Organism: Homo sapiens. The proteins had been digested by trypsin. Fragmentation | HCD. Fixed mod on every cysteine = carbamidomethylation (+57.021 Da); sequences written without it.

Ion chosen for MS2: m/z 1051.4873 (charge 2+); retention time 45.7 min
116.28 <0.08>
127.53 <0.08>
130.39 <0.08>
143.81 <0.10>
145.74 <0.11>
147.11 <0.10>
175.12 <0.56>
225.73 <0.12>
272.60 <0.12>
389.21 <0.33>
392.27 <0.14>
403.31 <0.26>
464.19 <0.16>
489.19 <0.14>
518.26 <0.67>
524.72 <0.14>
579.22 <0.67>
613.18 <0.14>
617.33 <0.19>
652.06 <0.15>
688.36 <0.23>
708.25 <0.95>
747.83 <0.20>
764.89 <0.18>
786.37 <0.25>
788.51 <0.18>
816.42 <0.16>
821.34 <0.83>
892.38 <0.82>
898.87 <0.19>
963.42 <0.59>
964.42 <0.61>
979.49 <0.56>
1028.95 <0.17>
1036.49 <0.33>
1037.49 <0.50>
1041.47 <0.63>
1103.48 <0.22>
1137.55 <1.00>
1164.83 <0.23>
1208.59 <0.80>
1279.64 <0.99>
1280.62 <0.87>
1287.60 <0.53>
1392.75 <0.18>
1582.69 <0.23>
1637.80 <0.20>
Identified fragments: 175.12 -> y1 +R, 389.21 -> y3 +VD, 518.26 -> y4 +E, 617.33 -> y5 +V, 688.36 -> y6 +A, 816.42 -> y7 +Q, 979.49 -> y8 +Y, 1137.55 -> y10 +SA, 1208.59 -> y11 +A, 1279.64 -> y12 +A, 964.42 -> b18++
Possible peptides: {"(ac)-HASQDELAASAYQAVEVDR": 0.99}
Modifications: acetylation on the N-terminus | Formula: C88H136N26O34 | Precursor error: -5.3 ppm | Intensity explained: 36% | Backbone bonds with an ion: 10 of 18 | Residues whose order the peaks leave open: H1-L7, S10-A11, V17-D18